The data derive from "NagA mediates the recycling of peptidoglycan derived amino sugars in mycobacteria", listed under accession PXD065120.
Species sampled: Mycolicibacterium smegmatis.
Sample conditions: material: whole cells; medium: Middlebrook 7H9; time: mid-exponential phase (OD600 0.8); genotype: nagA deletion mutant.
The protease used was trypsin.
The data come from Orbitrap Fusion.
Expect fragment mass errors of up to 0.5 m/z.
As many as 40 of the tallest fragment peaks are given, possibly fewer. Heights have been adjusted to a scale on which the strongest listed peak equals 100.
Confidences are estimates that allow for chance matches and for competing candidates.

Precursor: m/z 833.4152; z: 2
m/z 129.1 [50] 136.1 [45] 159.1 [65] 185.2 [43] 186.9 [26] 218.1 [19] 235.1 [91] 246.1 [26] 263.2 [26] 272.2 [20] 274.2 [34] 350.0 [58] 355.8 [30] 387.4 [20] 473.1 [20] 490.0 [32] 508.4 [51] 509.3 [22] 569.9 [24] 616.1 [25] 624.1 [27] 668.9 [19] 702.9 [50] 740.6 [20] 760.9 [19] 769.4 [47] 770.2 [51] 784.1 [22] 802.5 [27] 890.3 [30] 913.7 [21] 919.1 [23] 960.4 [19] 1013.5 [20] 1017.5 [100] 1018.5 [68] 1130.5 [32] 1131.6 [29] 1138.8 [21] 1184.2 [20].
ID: VYSWIGGDRPSETAK
Confidence: very high
Lower-ranked matches: none found
PTMs: none
Chemical formula: C74H112N20O24
Precursor error: +0.0 ppm
Matched intensity: 46%
Matched peaks:
129.1: y1-H2O
136.1: immonium Y
159.1: immonium W
218.1: y2
235.1: a2
263.2: b2
350.0: b3
508.4: a4
784.1: y14++
960.4: y9
1017.5: y10
1018.5: y10 isotope
1130.5: y11